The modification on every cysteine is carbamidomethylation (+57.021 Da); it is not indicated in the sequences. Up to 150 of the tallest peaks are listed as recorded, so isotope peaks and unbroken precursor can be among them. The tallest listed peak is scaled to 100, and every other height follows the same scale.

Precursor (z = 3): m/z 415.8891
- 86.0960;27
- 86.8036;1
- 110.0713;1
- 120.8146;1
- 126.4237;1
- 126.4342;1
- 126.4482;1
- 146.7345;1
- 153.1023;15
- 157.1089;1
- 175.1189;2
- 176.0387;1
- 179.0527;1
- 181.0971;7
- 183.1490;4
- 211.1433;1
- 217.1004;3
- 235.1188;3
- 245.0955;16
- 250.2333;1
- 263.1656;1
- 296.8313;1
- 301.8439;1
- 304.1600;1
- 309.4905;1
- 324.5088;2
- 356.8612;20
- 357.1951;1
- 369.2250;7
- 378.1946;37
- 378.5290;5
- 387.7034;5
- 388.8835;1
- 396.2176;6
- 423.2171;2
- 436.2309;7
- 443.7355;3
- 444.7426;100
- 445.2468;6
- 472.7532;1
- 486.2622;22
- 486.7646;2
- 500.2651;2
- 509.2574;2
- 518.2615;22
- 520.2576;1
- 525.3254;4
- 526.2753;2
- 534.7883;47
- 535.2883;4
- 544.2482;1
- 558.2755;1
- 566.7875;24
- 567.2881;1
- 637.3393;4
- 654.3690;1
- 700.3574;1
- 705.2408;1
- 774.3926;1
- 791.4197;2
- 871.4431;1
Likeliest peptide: LPM[Oxidation]PHERPPR [0.99]
Mods: oxidation on M3; Formula: C54H88N18O14S; Mass error: +0.5 ppm; Bonds covered: 8 of 9; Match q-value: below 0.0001; Observed mass: 1244.645 Da
Annotated peaks:
175.1189  y1
369.2250  y3
525.3254  y4
263.1656  y4++
654.3690  y5
791.4197  y6
396.2176  y6++
444.7426  y7++
296.8313  y7+++
518.2615  y8++
566.7875  y9++
378.1946  y9+++
211.1433  b2
157.1089  y1-H2O
637.3393  y5-NH3
774.3926  y6-NH3
387.7034  y6-NH3++
436.2309  y7-NH3++
486.2622  y8-CH4SO++
509.2574  y8-H2O++
534.7883  y9-CH4SO++
558.2755  y9-NH3++
183.1490  a2
217.1004  int(PM[Oxidation]-CO)
235.1188  int(PH)
245.0955  int(PM[Oxidation])
86.0960  immonium L/I
110.0713  immonium H
378.5290  y9+++ isotope
445.2468  y7++ isotope
486.7646  y8-CH4SO++ isotope
535.2883  y9-CH4SO++ isotope
567.2881  y9++ isotope

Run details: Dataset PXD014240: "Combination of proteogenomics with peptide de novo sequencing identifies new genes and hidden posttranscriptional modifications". The origin of the sample is Sordaria macrospora. The sample: strain: R19027 (wild type); genotype: wild type; genome: PRJNA391581; material: mycelium; time: 7 days; medium: BMM liquid medium; method: trypsin digestion, pH 8. Enzyme used for proteolysis: trypsin.